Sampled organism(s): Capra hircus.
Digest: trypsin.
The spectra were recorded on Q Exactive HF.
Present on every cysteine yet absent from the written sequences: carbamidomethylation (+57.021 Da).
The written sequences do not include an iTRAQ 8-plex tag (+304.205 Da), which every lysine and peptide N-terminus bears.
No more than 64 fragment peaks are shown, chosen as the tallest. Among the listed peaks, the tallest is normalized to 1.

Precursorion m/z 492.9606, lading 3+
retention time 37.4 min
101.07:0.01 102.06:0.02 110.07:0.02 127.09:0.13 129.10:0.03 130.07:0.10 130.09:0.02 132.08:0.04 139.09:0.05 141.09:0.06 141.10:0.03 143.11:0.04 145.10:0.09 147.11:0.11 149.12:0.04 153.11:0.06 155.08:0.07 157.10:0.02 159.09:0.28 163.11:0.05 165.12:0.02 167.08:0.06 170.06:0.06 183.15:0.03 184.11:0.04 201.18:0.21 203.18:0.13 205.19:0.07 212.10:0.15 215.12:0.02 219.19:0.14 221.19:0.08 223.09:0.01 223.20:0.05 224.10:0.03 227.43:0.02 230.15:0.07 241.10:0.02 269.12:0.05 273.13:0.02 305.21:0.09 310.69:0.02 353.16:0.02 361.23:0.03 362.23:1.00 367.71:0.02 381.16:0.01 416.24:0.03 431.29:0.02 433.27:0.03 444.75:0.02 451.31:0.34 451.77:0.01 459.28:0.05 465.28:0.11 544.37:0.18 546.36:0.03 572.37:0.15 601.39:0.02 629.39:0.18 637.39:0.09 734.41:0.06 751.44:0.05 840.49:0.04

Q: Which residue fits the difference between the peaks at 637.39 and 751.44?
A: Gap: 114.05 | Match: asparagine (N) | Residue mass: 114.04

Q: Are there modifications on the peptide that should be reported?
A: No.

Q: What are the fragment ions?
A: int(GP-CO) = 127.09 | int(GP) = 155.08 | W immonium = 159.09 | int(PN-CO) = 184.11 | int(PN) = 212.10 | int(GPN) = 269.12 | tag ion = 305.21 | y2-NH3^2+ = 310.69 | b1 = 362.23 | y3-NH3^2+ = 367.71 | y4-NH3^2+ = 416.24 | a2 = 431.29 | y5-NH3^2+ = 444.75 | y1 = 451.31 | b2 = 459.28 | a3 = 544.37 | b3 = 572.37 | a4 = 601.39 | b4 = 629.39 | y2 = 637.39 | y3-NH3 = 734.41 | y3 = 751.44 | b6 = 840.49

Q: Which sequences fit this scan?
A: GPLGPNWK
Assignment confidence: 99%

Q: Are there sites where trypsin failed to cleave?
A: None.